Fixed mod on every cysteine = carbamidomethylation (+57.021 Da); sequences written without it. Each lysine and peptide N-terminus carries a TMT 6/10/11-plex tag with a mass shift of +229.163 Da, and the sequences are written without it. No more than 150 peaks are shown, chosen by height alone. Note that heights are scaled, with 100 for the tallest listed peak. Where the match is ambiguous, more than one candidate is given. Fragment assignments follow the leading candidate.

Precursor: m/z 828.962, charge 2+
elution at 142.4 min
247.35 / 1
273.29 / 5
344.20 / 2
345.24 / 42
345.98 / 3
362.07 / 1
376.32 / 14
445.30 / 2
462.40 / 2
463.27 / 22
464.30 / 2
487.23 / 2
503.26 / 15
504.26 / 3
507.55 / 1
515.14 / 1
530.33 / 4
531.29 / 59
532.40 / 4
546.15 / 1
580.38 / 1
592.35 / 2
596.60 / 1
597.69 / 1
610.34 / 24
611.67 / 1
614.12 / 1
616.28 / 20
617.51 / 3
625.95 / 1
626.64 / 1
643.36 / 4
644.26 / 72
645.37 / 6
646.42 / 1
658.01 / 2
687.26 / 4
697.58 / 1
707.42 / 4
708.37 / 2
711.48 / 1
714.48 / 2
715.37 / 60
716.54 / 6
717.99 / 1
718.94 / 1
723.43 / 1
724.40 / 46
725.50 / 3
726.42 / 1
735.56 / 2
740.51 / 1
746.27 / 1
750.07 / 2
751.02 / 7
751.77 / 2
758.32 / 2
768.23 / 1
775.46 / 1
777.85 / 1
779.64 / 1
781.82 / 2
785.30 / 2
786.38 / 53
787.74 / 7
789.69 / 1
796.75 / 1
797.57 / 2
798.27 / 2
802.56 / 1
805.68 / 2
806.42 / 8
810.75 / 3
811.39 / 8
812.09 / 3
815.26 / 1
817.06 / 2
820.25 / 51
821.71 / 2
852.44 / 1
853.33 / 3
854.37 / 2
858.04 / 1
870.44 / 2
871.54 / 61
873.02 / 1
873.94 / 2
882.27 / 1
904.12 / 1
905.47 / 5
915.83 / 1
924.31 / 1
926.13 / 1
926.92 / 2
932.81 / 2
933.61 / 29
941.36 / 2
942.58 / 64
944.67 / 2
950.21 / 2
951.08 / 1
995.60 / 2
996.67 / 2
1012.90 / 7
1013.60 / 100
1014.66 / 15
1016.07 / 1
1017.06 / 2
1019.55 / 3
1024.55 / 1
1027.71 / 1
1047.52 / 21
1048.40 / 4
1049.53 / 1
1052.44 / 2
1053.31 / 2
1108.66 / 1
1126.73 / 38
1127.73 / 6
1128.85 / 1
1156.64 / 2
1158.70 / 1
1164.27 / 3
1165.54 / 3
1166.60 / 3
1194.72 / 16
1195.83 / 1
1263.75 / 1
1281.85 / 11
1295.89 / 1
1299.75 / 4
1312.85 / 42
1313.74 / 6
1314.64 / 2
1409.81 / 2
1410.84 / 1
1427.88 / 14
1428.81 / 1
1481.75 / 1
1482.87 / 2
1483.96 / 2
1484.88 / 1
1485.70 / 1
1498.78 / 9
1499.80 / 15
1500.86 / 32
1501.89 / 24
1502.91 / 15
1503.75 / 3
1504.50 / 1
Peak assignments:
376.32 → y1
463.27 → y2
610.34 → y3
724.40 → y4
871.54 → y5
942.58 → y6
1013.60 → y7
1126.73 → y8
1312.85 → y9
345.24 → b1
531.29 → b2
644.26 → b3
715.37 → b4
786.38 → b5
933.61 → b6
1047.52 → b7
1194.72 → b8
1281.85 → b9
707.42 → y4-NH3
996.67 → y7-NH3
503.26 → a2
616.28 → a3
905.47 → a6
1019.55 → a7
820.25 → parent-H2O²⁺
464.30 → y2 isotope
532.40 → b2 isotope
645.37 → b3 isotope
708.37 → y4-NH3 isotope
716.54 → b4 isotope
725.50 → y4 isotope
1014.66 → y7 isotope
1048.40 → b7 isotope
1127.73 → y8 isotope
1195.83 → b8 isotope
1313.74 → y9 isotope
Possible sequences: {"DWIAAFNFSK": "confident, 99%"}
Molecular formula: C74[13C]8H119N15[15N]2O19 | Monoisotopic mass: 1655.9077 Da | Protein match: Coronin (PAPYR_8225, A0ABQ8UB24) | Species: Paratrimastix pyriformis | Measured neutral mass: 1655.909 Da | Order taken from the database: none

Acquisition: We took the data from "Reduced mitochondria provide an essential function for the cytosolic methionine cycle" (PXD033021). Sample organism: Paratrimastix pyriformis. Sample conditions: material: cells; tmt channels: differential centrifugation subcellular fractions (LOPIT). Cleavage enzyme: trypsin. Recorded with CID fragmentation (instrument: Orbitrap Fusion). Low-resolution MS/MS; allow 0.5 m/z on fragment masses.